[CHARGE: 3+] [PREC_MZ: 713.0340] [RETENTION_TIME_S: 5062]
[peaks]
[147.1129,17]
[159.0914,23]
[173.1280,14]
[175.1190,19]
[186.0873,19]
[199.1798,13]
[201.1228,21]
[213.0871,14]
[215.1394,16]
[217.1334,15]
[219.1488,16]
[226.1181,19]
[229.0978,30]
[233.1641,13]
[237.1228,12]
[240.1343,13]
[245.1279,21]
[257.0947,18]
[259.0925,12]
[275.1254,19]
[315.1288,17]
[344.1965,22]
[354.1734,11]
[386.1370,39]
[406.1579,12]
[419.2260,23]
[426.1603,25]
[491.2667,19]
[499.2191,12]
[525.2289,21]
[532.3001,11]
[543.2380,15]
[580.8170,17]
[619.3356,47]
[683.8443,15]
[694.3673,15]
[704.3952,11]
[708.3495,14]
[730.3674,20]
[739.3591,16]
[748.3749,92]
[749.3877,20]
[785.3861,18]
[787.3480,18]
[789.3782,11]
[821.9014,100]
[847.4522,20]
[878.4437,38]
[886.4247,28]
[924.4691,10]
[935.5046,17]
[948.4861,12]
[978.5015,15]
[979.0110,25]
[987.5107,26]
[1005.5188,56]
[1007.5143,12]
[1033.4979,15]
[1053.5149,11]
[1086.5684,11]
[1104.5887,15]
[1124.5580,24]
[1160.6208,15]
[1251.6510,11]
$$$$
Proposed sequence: EEGQVPFVFVGTVESISNAK
Match confidence: firm, 99%
Could also be: none found
Modified residues: none
Molecular formula: C96H149N23O32
Error: +2.9 ppm
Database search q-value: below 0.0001
Protein: Agenet-like domain-containing protein (100121281, A0A7M7HC41)
Protein's organism: Nasonia vitripennis
Observed mass: 2136.080 Da
Residues whose order the peaks leave open: G3-V5, S17-A19
Peak annotations: [(748.3749, "y7+"), (1005.5188, "y10+"), (619.3356, "y6+"), (886.4247, "b8+"), (987.5107, "y10-H2O+"), (426.1603, "b4-H2O+"), (419.2260, "y4+"), (344.1965, "int(VPF)"), (201.1228, "y2-NH3+"), (525.2289, "b5-H2O+"), (847.4522, "y8+"), (730.3674, "y7-H2O+"), (749.3877, "y14++"), (787.3480, "b7+"), (147.1129, "y1+"), (315.1288, "int(EGQ)"), (1033.4979, "b9+"), (543.2380, "b5+"), (1104.5887, "y11+"), (259.0925, "b2+"), (948.4861, "y9+"), (1086.5684, "y11-H2O+"), (1251.6510, "y12+"), (532.3001, "y5+")]

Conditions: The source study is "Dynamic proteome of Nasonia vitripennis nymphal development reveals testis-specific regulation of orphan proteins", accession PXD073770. The origin of the sample is Nasonia vitripennis. Proteins were proteolysed with trypsin. Instrument = Q Exactive HF.